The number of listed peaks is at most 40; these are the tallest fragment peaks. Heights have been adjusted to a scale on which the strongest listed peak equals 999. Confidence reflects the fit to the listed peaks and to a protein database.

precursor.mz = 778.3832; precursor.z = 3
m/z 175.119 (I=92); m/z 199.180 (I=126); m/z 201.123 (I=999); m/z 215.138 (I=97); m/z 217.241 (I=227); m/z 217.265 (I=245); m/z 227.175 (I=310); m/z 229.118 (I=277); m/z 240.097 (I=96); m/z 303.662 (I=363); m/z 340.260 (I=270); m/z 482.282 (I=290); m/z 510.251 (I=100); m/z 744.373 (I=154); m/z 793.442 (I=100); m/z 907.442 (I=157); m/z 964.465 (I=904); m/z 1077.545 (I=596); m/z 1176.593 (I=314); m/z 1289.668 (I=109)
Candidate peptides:
* DIEQQEDSVLVLGYFDGLHR [90%]
Mods: none
Mass error: -2.5 ppm
Intensity explained: 60%
Cleavages seen: 7 of 19
Residues the ladder does not order: D1-I2, E3-V11, F15-D16, G17-H19
Explained peaks: y1 (175.119), a2 (201.123), b2 (229.118), y4 (482.282), y6 (744.373), y7 (907.442), y8 (964.465), y9 (1077.545)

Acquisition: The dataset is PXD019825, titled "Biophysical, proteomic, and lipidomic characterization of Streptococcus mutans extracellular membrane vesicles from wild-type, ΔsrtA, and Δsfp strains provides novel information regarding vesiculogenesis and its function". Organism of origin: Streptococcus mutans serotype C. The sample: material: cytoplasmic membrane; medium: Terleckyj defined medium; genotype: wild type. Peptides were generated by digestion with trypsin. MS instrument: Q Exactive HF.